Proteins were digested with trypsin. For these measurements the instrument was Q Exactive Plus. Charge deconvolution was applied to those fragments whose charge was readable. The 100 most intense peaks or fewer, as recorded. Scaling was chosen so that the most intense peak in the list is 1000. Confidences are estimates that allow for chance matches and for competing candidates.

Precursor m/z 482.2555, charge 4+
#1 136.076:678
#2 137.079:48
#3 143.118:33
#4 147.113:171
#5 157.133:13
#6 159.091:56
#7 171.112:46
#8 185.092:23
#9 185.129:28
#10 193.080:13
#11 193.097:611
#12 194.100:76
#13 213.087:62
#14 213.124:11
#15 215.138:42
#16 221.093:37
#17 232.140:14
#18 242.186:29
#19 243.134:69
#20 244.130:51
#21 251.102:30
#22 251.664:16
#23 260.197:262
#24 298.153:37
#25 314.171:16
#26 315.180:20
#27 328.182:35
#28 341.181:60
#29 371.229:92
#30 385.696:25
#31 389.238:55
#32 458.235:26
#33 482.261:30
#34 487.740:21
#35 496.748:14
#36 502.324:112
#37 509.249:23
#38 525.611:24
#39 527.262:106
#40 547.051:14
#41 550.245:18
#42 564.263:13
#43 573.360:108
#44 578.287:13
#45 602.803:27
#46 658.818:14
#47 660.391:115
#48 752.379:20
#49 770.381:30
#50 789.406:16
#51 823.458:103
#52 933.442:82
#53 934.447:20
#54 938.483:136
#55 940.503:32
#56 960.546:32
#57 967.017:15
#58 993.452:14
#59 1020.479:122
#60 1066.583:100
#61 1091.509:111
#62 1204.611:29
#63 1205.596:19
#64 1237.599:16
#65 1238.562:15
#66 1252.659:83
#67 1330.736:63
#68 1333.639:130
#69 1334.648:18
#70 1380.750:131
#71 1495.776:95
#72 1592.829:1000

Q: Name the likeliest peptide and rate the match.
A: IGYPDKWKDYSALELK [firm]

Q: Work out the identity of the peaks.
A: 1592.829 y13, 136.076 immonium Y, 193.097 internal GY-CO, 260.197 y2, 147.113 y1, 938.483 y8, 1380.750 y11, 660.391 y6, 502.324 y4, 573.360 y5, 527.262 internal PDKW, 823.458 y7, 1066.583 y9, 1495.776 y12, 371.229 y3-H2O, 1252.659 y10, 194.100 internal GY-CO M+1, 243.134 internal LE, 213.087 internal PD, 341.181 internal PDK, 159.091 immonium W, 389.238 y3, 244.130 internal DK, 137.079 immonium Y M+1, 171.112 b2, 215.138 internal LE-CO, 221.093 internal GY, 143.118 a2, 251.102 internal YS, 770.381 internal PDKWKD, 242.186 y2-H2O, 185.129 internal AL, 185.092 internal PD-CO, 315.180 internal KW, 314.171 internal ALE, 251.664 y4^2, 157.133 internal AL-CO

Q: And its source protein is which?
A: Endothelin-converting enzyme/putative endopeptidase (SAMN05444388_108136, A0A1M5RHI3), residues 434 to 449.

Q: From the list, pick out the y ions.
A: y1, y2, y3, y4, y5, y6, y7, y8, y9, y10, y11, y12 and y13.